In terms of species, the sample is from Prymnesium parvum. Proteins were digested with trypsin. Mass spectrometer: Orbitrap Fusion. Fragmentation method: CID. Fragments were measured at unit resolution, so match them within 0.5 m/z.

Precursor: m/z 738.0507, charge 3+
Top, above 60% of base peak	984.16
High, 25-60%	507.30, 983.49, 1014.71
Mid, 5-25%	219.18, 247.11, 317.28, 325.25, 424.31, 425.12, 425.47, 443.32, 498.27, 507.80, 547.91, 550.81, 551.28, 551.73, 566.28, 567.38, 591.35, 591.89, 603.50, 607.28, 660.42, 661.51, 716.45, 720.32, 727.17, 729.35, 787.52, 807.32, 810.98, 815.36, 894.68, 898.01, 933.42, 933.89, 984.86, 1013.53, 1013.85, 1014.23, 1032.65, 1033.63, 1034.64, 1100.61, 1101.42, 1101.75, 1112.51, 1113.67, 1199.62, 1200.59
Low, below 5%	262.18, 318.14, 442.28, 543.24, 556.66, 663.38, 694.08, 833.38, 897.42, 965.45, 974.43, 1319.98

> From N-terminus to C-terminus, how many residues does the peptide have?
The peptide has 20 residues.

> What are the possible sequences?
FVTAENTHLVSPEAIDLLDK
Match confidence: high
Competing matches: -

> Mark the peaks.
a2 219.18
b2 247.11
y2 262.18
b9++ or y9++ 507.30
b10-H2O++ 547.91
y10++ 550.81
b11-H2O++ or y11-H2O++ 591.35
y6 716.45
y7 787.52
y16++ 897.42
y18++ 983.49
y9 or b9 1013.53
y10 1100.61
y10 iso1 1101.42
b10 1112.51
y11 or b11 1199.62

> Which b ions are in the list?
b2 and b10.

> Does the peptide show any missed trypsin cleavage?
No, none.